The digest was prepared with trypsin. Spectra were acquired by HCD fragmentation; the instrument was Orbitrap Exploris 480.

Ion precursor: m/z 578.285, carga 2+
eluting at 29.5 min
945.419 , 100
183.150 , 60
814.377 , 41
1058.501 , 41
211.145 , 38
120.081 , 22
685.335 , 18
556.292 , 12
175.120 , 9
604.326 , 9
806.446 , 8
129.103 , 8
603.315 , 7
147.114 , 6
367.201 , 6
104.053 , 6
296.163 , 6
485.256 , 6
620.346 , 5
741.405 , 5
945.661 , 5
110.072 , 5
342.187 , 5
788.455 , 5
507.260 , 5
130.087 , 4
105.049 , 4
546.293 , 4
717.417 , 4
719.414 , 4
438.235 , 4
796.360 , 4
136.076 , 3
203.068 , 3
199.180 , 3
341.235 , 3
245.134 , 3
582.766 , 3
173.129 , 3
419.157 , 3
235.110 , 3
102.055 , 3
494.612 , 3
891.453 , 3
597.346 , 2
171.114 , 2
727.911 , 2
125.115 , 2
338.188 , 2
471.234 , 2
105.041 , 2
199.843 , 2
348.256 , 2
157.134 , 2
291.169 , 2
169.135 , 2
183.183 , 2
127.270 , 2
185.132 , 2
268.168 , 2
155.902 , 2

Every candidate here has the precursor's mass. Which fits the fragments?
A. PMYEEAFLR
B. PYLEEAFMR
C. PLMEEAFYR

C
Ion matches (b and y): 2 for A, 2 for B and 11 for C.

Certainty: almost certain, 99%
Peaks accounted for: 945.42 y7, 183.15 a2, 814.38 y6, 1058.50 y8, 211.15 b2, 120.08 immonium F, 685.34 y5, 556.29 y4, 175.12 y1, 104.05 immonium M, 485.26 y3, 342.19 b3, 796.36 y6-H2O, 136.08 immonium Y, 245.13 internal LM, 102.06 immonium E, 338.19 y2, 471.23 b4